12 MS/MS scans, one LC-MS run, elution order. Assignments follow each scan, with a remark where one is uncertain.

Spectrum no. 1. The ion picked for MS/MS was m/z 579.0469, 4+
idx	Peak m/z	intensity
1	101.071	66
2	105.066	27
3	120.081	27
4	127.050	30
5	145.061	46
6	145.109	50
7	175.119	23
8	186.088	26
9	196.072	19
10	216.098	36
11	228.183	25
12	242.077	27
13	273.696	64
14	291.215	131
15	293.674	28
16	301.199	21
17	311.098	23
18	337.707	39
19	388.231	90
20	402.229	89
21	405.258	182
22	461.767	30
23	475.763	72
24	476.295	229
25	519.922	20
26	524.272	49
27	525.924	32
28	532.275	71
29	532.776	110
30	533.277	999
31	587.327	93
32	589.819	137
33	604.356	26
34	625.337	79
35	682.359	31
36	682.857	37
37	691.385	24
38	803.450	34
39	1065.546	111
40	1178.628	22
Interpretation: (+144.10)-K(+144.10)QEEFDIANN(+0.98)GSSQANK(+144.10)
Match confidence: medium
Next best: (+144.10)-K(+144.10)QEEFDIANNGSSQANK(+144.10) isolated at M+1 [very low]; (+144.10)-K(+144.10)QEEFDIAN(+0.98)NGSSQANK(+144.10) [very low]
Either deamidation, or the instrument picked a heavier isotope.
Matched peaks for the first candidate: {"y1": 291.215, "y2": 405.258, "y3": 476.295, "y4": 604.356, "y5": 691.385, "b3++": 337.707, "b4": 803.450, "b4++": 402.229, "b5++": 475.763, "b6": 1065.546, "b6++": 533.277, "b7": 1178.628, "b7++": 589.819, "b8++": 625.337, "b9++": 682.359, "y2-NH3": 388.231, "y4-NH3": 587.327, "b6-H2O++": 524.272, "internal GS-H2O": 127.050, "internal GS": 145.061, "internal AN": 186.088, "internal SQ": 216.098, "imm Q": 101.071, "imm F": 120.081, "intact tag": 145.109, "b9++ iso1": 682.857}

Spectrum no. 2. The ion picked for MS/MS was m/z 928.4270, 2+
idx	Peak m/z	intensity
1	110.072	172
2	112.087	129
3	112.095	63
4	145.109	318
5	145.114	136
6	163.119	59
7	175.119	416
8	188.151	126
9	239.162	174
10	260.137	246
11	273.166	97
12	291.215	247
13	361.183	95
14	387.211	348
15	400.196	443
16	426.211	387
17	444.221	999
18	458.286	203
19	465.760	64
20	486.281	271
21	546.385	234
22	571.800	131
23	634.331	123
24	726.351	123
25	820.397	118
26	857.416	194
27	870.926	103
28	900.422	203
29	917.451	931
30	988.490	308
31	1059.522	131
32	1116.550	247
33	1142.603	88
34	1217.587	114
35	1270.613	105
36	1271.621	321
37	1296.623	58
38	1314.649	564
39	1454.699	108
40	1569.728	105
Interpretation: (+144.10)-N(+0.98)T(+79.97)TPTGAAPPAGMTSTR
Match confidence: fairly high
Modifications: an iTRAQ 4-plex tag on the N-terminus, deamidation on N1 and phosphorylation on T2; Formula: C70[13C]3H123N21[15N]O30PS
Matched peaks: {"y1": 175.119, "y8": 820.397, "y9": 917.451, "y10": 988.490, "y11": 1059.522, "y12": 1116.550, "y13": 1217.587, "y14": 1314.649, "b1": 260.137, "y9-NH3": 900.422, "b3-H3PO4": 444.221, "imm R-NH3": 112.087, "intact tag": 145.109}

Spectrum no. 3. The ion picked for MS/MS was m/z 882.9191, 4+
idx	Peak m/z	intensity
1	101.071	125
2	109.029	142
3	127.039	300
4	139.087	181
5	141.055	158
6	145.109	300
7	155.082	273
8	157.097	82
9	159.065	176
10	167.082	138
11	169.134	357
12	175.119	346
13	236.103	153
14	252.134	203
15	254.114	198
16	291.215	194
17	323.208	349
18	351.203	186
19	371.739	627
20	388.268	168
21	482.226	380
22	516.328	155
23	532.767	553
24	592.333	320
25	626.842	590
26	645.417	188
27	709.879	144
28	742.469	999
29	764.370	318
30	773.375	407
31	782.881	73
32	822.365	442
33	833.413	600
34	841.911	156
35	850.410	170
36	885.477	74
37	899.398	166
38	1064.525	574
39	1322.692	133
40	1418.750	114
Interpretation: (+144.10)-YGGSVGSRSS(+79.97)PPATDPGPVPSS(+79.97)PSQEPPTK(+144.10)R isolated at M+1
Match confidence: very low
Next best: (+144.10)-YGGS(+79.97)VGSRSSPPATDPGPVPSS(+79.97)PSQEPPTK(+144.10)R isolated at M+1 [very low]; (+144.10)-YGGSVGS(+79.97)RSSPPATDPGPVPSS(+79.97)PSQEPPTK(+144.10)R isolated at M+1 [very low]; (+144.10)-YGGSVGSRS(+79.97)SPPATDPGPVPSS(+79.97)PSQEPPTK(+144.10)R isolated at M+1 [very low]
The site of the modification is ambiguous.
Matched peaks for the first candidate: {"y1": 175.119, "y4": 645.417, "y5": 742.469, "y5++": 371.739, "y9++": 592.333, "b15++": 822.365, "b17++": 899.398, "y10-H3PO4++": 626.842, "b10-H3PO4": 1064.525, "b10-H3PO4++": 532.767, "b15-H3PO4++": 773.375, "b17-H3PO4++": 850.410, "internal PG": 155.082, "internal VG": 157.097, "internal PGP": 252.134, "internal PGPV": 351.203, "internal PPATD": 482.226, "imm Q": 101.071, "intact tag": 145.109}

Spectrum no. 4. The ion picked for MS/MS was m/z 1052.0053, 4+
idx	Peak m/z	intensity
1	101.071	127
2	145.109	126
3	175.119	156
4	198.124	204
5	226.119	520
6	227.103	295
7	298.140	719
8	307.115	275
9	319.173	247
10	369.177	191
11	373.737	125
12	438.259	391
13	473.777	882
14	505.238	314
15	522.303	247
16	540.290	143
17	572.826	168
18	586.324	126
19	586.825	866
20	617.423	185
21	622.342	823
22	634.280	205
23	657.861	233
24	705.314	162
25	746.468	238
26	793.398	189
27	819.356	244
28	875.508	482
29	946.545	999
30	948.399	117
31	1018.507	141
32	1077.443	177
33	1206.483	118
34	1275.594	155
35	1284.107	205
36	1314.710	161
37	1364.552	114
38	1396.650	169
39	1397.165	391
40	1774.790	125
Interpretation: (+144.10)-SK(+144.10)IEEAPEAAPQPSQARPSS(+79.97)PISLSAEEENAEGEGSR isolated at M+1
Match confidence: medium
Next best: (+144.10)-SK(+144.10)IEEAPEAAPQPS(+79.97)QARPSSPISLSAEEENAEGEGSR isolated at M+1 [very low]; (+144.10)-SK(+144.10)IEEAPEAAPQPSQARPS(+79.97)SPISLSAEEENAEGEGSR isolated at M+1 [very low]; (+144.10)-SK(+144.10)IEEAPEAAPQPSQARPSSPIS(+79.97)LSAEEENAEGEGSR isolated at M+1 [very low]
The site of the modification is ambiguous.
Matched peaks for the first candidate: {"y1": 175.119, "y3": 319.173, "y5": 505.238, "y6": 634.280, "y7": 705.314, "y8": 819.356, "y9": 948.399, "y10": 1077.443, "y11": 1206.483, "y13": 1364.552, "y17": 1774.790, "b3": 617.423, "b4": 746.468, "b4++": 373.737, "b5": 875.508, "b5++": 438.259, "b6": 946.545, "b6++": 473.777, "b7++": 522.303, "b8++": 586.825, "b9++": 622.342, "b10": 1314.710, "b10++": 657.861, "y25-H3PO4++": 1284.107, "y27-H3PO4++": 1396.650, "internal PQ-CO": 198.124, "internal PQ": 226.119, "internal PE": 227.103, "internal EAP": 298.140, "internal APEA": 369.177, "internal PSQAR": 540.290, "imm Q": 101.071, "intact tag": 145.109}

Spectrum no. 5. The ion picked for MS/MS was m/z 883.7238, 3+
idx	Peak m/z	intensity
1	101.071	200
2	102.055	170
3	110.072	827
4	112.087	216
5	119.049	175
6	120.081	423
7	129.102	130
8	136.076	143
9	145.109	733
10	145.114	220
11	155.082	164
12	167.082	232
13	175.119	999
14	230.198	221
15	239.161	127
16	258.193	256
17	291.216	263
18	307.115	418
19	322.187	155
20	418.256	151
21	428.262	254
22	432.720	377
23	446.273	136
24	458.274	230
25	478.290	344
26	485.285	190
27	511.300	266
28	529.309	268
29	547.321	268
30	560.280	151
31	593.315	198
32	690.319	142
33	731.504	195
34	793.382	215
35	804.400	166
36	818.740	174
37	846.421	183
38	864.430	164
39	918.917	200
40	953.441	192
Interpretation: (+144.10)-LSTTPS(+79.97)PTNS(+79.97)LHEDGVDDFRR isolated at M+1
Match confidence: low
Next best: (+144.10)-LSTTPS(+79.97)PT(+79.97)NSLHEDGVDDFRR isolated at M+1 [very low]; (+144.10)-LSTTPSPT(+79.97)NS(+79.97)LHEDGVDDFRR isolated at M+1 [very low]
The site of the modification is ambiguous.
Matched peaks for the first candidate: {"y1": 175.119, "y3": 478.290, "y4": 593.315, "y7": 864.430, "y7++": 432.720, "b1": 258.193, "b3": 446.273, "b4": 547.321, "y7-H2O": 846.421, "b3-H2O": 428.262, "b4-H2O": 529.309, "a1": 230.198, "imm E": 102.055, "imm H": 110.072, "imm R-NH3": 112.087, "imm F": 120.081, "intact tag": 145.109}

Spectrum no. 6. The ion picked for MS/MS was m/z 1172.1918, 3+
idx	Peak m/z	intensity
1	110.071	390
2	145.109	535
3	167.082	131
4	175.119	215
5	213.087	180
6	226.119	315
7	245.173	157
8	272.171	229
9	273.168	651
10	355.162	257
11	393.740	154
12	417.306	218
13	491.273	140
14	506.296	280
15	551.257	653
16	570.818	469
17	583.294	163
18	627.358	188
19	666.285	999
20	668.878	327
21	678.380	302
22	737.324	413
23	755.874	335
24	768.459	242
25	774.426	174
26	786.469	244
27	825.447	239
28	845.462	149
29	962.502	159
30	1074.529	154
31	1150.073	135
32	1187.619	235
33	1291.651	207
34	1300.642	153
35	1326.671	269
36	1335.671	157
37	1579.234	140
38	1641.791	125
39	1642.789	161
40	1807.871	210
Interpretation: (+144.10)-QYDDAPSVPRGPT(+79.97)PS(+79.97)PVNEQSSAFVHSSPR isolated at M+1
Match confidence: low
Next best: (+144.10)-QYDDAPS(+79.97)VPRGPTPS(+79.97)PVNEQSSAFVHSSPR isolated at M+1 [very low]
The site of the modification is ambiguous.
Matched peaks for the first candidate: {"y1": 175.119, "y2": 272.171, "y5": 583.294, "y10": 1074.529, "y15": 1641.791, "b1": 273.168, "b3": 551.257, "b4": 666.285, "b5": 737.324, "y17-H3PO4": 1807.871, "b13-H3PO4++": 755.874, "a1": 245.173, "imm H": 110.071, "intact tag": 145.109, "y15 iso1": 1642.789}

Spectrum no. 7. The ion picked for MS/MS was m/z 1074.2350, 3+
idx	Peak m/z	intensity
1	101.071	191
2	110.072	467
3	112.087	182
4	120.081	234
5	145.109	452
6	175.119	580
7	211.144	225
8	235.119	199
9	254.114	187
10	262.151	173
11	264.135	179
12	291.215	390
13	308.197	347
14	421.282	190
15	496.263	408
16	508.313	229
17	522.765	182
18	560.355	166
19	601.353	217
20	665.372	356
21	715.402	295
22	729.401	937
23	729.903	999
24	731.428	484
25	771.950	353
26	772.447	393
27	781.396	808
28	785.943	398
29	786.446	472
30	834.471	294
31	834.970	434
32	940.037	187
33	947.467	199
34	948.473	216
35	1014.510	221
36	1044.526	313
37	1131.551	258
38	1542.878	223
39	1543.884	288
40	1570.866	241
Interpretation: (+144.10)-AK(+144.10)QDLRAEEQLPPLLSPPS(+79.97)PSTPHSR isolated at M+1
Match confidence: fairly high
Modifications: an iTRAQ 4-plex tag on the N-terminus, an iTRAQ 4-plex tag on K2 and phosphorylation on S19; Formula: C132[13C]6H228N39[15N]2O45P; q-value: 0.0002
Matched peaks: {"y1": 175.119, "y2": 262.151, "y4": 496.263, "y7": 781.396, "b4": 731.428, "b9++": 665.372, "b10++": 729.401, "b11": 1570.866, "b11++": 785.943, "b12++": 834.471, "y9-H3PO4": 947.467, "y10-H3PO4": 1044.526, "y10-H3PO4++": 522.765, "y11-H3PO4": 1131.551, "a11": 1542.878, "internal LP": 211.144, "internal PH": 235.119, "internal LPP": 308.197, "internal LPPL": 421.282, "internal PPLLS": 508.313, "imm Q": 101.071, "imm H": 110.072, "imm R-NH3": 112.087, "intact tag": 145.109, "b10++ iso1": 729.903, "b11++ iso1": 786.446, "b12++ iso1": 834.970, "y9-H3PO4 iso1": 948.473, "a11 iso1": 1543.884}

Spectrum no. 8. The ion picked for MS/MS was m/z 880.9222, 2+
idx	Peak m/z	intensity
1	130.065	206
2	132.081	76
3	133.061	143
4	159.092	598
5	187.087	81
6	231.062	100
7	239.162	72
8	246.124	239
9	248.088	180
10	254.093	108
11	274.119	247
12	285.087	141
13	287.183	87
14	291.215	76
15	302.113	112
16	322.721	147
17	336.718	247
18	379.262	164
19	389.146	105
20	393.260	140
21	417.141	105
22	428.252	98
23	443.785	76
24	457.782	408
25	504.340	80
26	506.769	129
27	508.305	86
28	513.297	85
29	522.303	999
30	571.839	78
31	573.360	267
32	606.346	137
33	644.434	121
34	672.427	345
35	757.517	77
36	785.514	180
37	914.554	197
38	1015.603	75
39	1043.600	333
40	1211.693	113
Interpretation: (+144.10)-SK(+144.10)S(+79.97)VIEQ(+0.98)VSWDN
Match confidence: fairly high
Modifications: an iTRAQ 4-plex tag on the N-terminus, an iTRAQ 4-plex tag on K2, phosphorylation on S3 and deamidation on Q7; Formula: C68[13C]6H118N17[15N]2O28P
Matched peaks: {"y1": 133.061, "y2": 248.088, "b2": 504.340, "b6++": 506.769, "y2-NH3": 231.062, "y3-NH3": 417.141, "b3-H3PO4": 573.360, "b4-H3PO4": 672.427, "b5-H3PO4": 785.514, "b6-H3PO4": 914.554, "b6-H3PO4++": 457.782, "b7-H3PO4": 1043.600, "b7-H3PO4++": 522.303, "b8-H3PO4++": 571.839, "internal SW-CO": 246.124, "internal SW": 274.119, "internal WD": 302.113, "internal SWD": 389.146, "imm W": 159.092}

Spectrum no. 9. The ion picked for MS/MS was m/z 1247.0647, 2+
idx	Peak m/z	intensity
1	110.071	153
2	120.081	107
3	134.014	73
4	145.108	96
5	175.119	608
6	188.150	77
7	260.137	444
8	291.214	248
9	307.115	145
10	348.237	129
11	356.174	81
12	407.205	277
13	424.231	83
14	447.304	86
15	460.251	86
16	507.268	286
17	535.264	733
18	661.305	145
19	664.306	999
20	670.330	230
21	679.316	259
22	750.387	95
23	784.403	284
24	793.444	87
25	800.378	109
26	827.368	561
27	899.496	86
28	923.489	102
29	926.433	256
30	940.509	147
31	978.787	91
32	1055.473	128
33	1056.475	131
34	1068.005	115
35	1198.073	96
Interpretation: (+144.10)-DFQEYVEPGEDFPAS(+79.97)PQRR isolated at M+2
Match confidence: high
Modifications: an iTRAQ 4-plex tag on the N-terminus and phosphorylation on S15; Formula: C104[13C]3H156N28[15N]O38P; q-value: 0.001
Matched peaks: {"y1": 175.119, "b1": 260.137, "b2": 407.205, "b3": 535.264, "b4": 664.306, "b5": 827.368, "b6": 926.433, "b7": 1055.473, "y7-H3PO4": 793.444, "y8-H3PO4": 940.509, "a3": 507.268, "imm F": 120.081, "intact tag": 145.108, "b7 iso1": 1056.475}

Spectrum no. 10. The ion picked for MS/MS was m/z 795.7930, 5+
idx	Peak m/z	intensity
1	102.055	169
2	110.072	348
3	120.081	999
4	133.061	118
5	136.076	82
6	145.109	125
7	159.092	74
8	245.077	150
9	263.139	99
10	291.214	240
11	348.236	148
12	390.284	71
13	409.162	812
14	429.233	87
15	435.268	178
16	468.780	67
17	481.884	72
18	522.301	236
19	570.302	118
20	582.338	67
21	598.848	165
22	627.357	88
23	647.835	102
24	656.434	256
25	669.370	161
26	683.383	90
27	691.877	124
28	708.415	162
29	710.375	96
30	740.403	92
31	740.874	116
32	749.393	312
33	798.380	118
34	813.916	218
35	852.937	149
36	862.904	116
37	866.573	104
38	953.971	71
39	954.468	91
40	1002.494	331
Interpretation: (+144.10)-VK(+144.10)AS(+79.97)PITNDGEDEFVPSDGLDK(+144.10)DEYAFSSGK(+144.10) isolated at M+1
Match confidence: fairly high
Modifications: an iTRAQ 4-plex tag on the N-terminus, an iTRAQ 4-plex tag on K2, phosphorylation on S4, an iTRAQ 4-plex tag on K22 and an iTRAQ 4-plex tag on K31; Formula: C160[13C]12H266N39[15N]4O62P; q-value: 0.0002
Matched peaks: {"y1": 291.214, "y2": 348.236, "y3": 435.268, "y4": 522.301, "y5": 669.370, "y6": 740.403, "y10++": 710.375, "y13++": 852.937, "y15++": 953.971, "y16++": 1002.494, "b9++": 647.835, "b11++": 740.874, "b12++": 798.380, "b13++": 862.904, "b4-H3PO4": 656.434, "b6-H3PO4": 866.573, "b9-H3PO4++": 598.848, "b10-H3PO4++": 627.357, "b11-H3PO4++": 691.877, "b12-H3PO4++": 749.393, "b13-H3PO4++": 813.916, "internal ED": 245.077, "imm E": 102.055, "imm F": 120.081, "imm Y": 136.076, "intact tag": 145.109, "y15++ iso1": 954.468}

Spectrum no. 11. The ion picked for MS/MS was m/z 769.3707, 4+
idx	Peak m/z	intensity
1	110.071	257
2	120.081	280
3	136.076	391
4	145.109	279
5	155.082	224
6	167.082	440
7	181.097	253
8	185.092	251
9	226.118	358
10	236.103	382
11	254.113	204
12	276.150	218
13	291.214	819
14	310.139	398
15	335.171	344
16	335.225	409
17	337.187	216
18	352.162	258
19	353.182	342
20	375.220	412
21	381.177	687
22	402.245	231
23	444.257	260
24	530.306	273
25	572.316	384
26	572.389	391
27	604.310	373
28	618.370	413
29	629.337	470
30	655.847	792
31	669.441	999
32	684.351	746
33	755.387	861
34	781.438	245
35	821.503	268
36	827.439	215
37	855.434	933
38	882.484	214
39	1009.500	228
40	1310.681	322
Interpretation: (+144.10)-MVPPDAPS(+79.97)SVSTGSPQPPSFTYAQQK(+144.10) isolated at M+2
Match confidence: very low
Next best: (+144.10)-MVPPDAPSS(+79.97)VSTGSPQPPSFTYAQQK(+144.10) isolated at M+2 [very low]; (+144.10)-MVPPDAPSSVSTGS(+79.97)PQPPSFTYAQQK(+144.10) isolated at M+2 [very low]; (+144.10)-MVPPDAPSSVS(+79.97)TGSPQPPSFTYAQQK(+144.10) isolated at M+2 [very low]
The site of the modification is ambiguous.
Matched peaks for the first candidate: {"y1": 291.214, "y4": 618.370, "y5": 781.438, "y6": 882.484, "y10": 1310.681, "y10++": 655.847, "b1": 276.150, "b2": 375.220, "b5": 684.351, "b6": 755.387, "y2-NH3": 402.245, "y3-NH3": 530.306, "internal PPD": 310.139, "internal PPDA": 381.177, "imm F": 120.081, "imm Y": 136.076, "intact tag": 145.109}

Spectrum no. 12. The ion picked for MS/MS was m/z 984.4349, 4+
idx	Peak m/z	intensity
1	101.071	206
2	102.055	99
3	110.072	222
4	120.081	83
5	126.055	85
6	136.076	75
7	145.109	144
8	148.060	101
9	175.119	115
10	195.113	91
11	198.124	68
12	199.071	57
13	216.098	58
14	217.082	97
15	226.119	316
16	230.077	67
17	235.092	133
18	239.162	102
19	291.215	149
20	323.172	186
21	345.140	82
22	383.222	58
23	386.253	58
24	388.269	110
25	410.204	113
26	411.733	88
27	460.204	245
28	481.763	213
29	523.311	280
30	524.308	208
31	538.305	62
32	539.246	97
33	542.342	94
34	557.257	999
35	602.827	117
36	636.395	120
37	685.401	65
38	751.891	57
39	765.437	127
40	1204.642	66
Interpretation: (+144.10)-QLHIEGAS(+79.97)LELS(+79.97)DDDTESK(+144.10)TSDVNDTQPPQSE isolated at M+1
Match confidence: very low
Next best: (+144.10)-QLHIEGAS(+79.97)LELSDDDTESK(+144.10)TS(+79.97)DVNDTQPPQSE isolated at M+1 [very low]; (+144.10)-QLHIEGAS(+79.97)LELSDDDTES(+79.97)K(+144.10)TSDVNDTQPPQSE isolated at M+1 [very low]; (+144.10)-QLHIEGAS(+79.97)LELSDDDT(+79.97)ESK(+144.10)TSDVNDTQPPQSE isolated at M+1 [very low]
The site of the modification is ambiguous.
Matched peaks for the first candidate: {"y1": 148.060, "y2": 235.092, "y4": 460.204, "y5": 557.257, "b2": 386.253, "b3": 523.311, "b4": 636.395, "b5": 765.437, "b5++": 383.222, "b6++": 411.733, "y2-H2O": 217.082, "y3-H2O": 345.140, "y5-H2O": 539.246, "b8-H3PO4++": 481.763, "b9-H3PO4++": 538.305, "b10-H3PO4": 1204.642, "b10-H3PO4++": 602.827, "internal PP": 195.113, "internal QP-CO": 198.124, "internal QS": 216.098, "internal QP": 226.119, "internal ND": 230.077, "internal QPP": 323.172, "internal PPQS": 410.204, "imm Q": 101.071, "imm E": 102.055, "imm H": 110.072, "intact tag": 145.109}

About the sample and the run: Sampled organism(s): Mus musculus. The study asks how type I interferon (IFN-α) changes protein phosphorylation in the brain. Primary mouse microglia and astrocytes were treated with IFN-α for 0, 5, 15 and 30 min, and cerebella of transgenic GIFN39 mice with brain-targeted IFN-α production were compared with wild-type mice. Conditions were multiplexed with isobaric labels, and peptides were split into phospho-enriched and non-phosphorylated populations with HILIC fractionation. The sample: material: primary astrocytes; extract: singly phosphorylated peptides; fraction: 2. Proteolysis was carried out with trypsin. Instrument = Q Exactive.